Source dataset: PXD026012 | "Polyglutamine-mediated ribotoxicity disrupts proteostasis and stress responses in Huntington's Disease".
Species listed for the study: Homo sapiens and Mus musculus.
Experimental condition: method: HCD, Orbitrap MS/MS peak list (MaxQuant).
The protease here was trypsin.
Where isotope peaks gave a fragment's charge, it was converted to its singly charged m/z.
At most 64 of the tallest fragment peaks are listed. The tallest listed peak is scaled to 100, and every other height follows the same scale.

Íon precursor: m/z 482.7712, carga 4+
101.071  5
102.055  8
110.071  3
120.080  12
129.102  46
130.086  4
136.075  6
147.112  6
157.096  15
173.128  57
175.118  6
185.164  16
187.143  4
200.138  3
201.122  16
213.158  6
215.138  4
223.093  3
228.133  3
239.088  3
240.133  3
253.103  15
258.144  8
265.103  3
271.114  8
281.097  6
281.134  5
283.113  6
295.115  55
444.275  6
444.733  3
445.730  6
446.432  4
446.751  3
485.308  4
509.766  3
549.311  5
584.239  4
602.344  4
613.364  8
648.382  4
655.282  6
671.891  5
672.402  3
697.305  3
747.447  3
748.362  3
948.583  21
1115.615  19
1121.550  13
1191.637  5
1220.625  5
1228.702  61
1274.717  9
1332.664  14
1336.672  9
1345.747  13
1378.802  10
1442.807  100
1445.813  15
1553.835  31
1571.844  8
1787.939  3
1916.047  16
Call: TVGVEPAADGKGVVVVM(ox)KR - high, 99%
Chemical formula: C83H146N24O26S
Monoisotopic mass: 1927.0561 Da
Precursor mass error: -0.2 ppm
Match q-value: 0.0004
Species: Mus musculus
Neutral mass: 1927.056 Da
Order taken from the database: T1-V2, D9-V13, V16-K18
Annotation:
  175.118 y1
  549.311 y4
  648.382 y5
  747.447 y6
  602.344 y11++
  1274.717 y12
  1345.747 y13
  1442.807 y14
  1571.844 y15
  201.122 b2
  258.144 b3
  1378.802 y14-CH4SO
  1553.835 y15-H2O
  240.133 b3-H2O
  173.128 a2
  102.055 E immonium